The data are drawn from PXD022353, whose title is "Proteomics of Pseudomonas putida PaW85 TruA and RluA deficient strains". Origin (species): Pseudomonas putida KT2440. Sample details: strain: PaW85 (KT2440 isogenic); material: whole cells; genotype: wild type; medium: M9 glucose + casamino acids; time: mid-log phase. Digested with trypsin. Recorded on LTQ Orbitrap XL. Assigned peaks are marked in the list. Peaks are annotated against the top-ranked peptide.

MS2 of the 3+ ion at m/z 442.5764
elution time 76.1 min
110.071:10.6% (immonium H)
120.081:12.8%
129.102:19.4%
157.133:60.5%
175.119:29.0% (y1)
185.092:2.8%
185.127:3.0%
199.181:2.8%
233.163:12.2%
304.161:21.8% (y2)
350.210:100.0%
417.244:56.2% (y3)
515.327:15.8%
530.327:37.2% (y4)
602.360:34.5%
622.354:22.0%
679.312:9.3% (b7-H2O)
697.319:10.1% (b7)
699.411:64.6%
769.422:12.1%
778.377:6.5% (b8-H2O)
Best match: SNIHTGSVLIER (highly likely, 90%)
Formula: C56H96N18O19; Theoretical neutral mass: 1324.7099 Da; Mass error: -1.9 ppm; Bonds covered: 5 of 11; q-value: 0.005; Protein: Regulatory protease (pmbA, Q88PA8); Species: Pseudomonas putida; Order taken from the database: S1-S7